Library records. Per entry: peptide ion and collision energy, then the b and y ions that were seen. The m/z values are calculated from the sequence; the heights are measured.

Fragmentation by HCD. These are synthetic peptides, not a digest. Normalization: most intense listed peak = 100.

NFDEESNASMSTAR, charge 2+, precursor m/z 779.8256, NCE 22
1. moz=175.119 rel=29 ann=y1
2. moz=246.156 rel=14 ann=y2
3. moz=262.119 rel=86 ann=b2
4. moz=347.204 rel=14 ann=y3
5. moz=377.146 rel=43 ann=b3
6. moz=434.236 rel=57 ann=y4
7. moz=506.188 rel=43 ann=b4
8. moz=565.276 rel=43 ann=y5
9. moz=635.231 rel=43 ann=b5
10. moz=652.308 rel=86 ann=y6
11. moz=723.345 rel=57 ann=y7
12. moz=837.388 rel=43 ann=y8
13. moz=907.343 rel=29 ann=b8
14. moz=924.420 rel=100 ann=y9
15. moz=1053.463 rel=57 ann=y10
16. moz=1182.505 rel=29 ann=y11
17. moz=1297.532 rel=86 ann=y12

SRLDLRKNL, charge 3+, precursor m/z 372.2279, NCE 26
1. moz=132.102 rel=6 ann=y1
2. moz=244.140 rel=2 ann=b2
3. moz=265.674 rel=10 ann=y4++
4. moz=322.216 rel=86 ann=y5++
5. moz=357.224 rel=15 ann=b3
6. moz=371.222 rel=3 ann=b6++
7. moz=379.730 rel=2 ann=y6++
8. moz=435.269 rel=14 ann=b7++
9. moz=436.272 rel=3 ann=y7++
10. moz=472.251 rel=100 ann=b4
11. moz=492.291 rel=21 ann=b8++
12. moz=514.322 rel=2 ann=y8++
13. moz=530.341 rel=12 ann=y4

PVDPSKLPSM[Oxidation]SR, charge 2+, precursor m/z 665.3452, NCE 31
1. moz=175.119 rel=6 ann=y1
2. moz=197.128 rel=21 ann=b2
3. moz=262.151 rel=2 ann=y2
4. moz=312.155 rel=100 ann=b3
5. moz=409.208 rel=3 ann=b4
6. moz=417.740 rel=5 ann=b8++
7. moz=461.245 rel=9 ann=y8++
8. moz=496.240 rel=6 ann=b5
9. moz=509.771 rel=96 ann=y9++
10. moz=567.285 rel=59 ann=y10++
11. moz=593.271 rel=94 ann=y5
12. moz=616.819 rel=13 ann=y11++
13. moz=624.335 rel=15 ann=b6
14. moz=706.355 rel=42 ann=y6
15. moz=737.419 rel=13 ann=b7
16. moz=834.450 rel=12 ann=y7
17. moz=921.482 rel=10 ann=y8
18. moz=1018.535 rel=78 ann=y9
19. moz=1133.562 rel=19 ann=y10

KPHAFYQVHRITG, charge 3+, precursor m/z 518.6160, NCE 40
1. moz=177.087 rel=9 ann=y2
2. moz=226.155 rel=46 ann=b2
3. moz=292.169 rel=33 ann=y5++
4. moz=372.695 rel=7 ann=b6++
5. moz=434.251 rel=11 ann=b4
6. moz=446.272 rel=35 ann=y4
7. moz=581.319 rel=17 ann=b5
8. moz=583.331 rel=100 ann=y5
9. moz=596.317 rel=15 ann=y10++
10. moz=664.847 rel=22 ann=y11++
11. moz=682.399 rel=57 ann=y6
12. moz=744.383 rel=17 ann=b6
13. moz=810.458 rel=37 ann=y7
14. moz=872.441 rel=11 ann=b7
15. moz=973.521 rel=26 ann=y8
16. moz=1120.590 rel=28 ann=y9
17. moz=1191.627 rel=33 ann=y10

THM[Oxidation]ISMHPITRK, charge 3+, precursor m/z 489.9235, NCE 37
1. moz=147.113 rel=3 ann=y1
2. moz=239.114 rel=37 ann=b2
3. moz=303.214 rel=1 ann=y2
4. moz=307.703 rel=27 ann=y5++
5. moz=376.232 rel=7 ann=y6++
6. moz=386.149 rel=10 ann=b3
7. moz=404.262 rel=17 ann=y3
8. moz=441.753 rel=1 ann=y7++
9. moz=485.269 rel=4 ann=y8++
10. moz=499.233 rel=5 ann=b4
11. moz=517.346 rel=22 ann=y4
12. moz=541.811 rel=3 ann=y9++
13. moz=586.265 rel=5 ann=b5
14. moz=614.398 rel=100 ann=y5
15. moz=661.329 rel=1 ann=b11++
16. moz=717.306 rel=5 ann=b6
17. moz=751.457 rel=9 ann=y6
18. moz=882.498 rel=3 ann=y7
19. moz=969.530 rel=9 ann=y8

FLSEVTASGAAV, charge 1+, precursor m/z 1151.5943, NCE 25
1. moz=348.192 rel=10 ann=b3
2. moz=475.251 rel=14 ann=y6
3. moz=477.234 rel=17 ann=b4
4. moz=576.299 rel=65 ann=y7
5. moz=677.350 rel=34 ann=b6
6. moz=748.388 rel=50 ann=b7
7. moz=835.420 rel=35 ann=b8
8. moz=892.441 rel=40 ann=b9
9. moz=963.478 rel=100 ann=b10
10. moz=1034.515 rel=84 ann=b11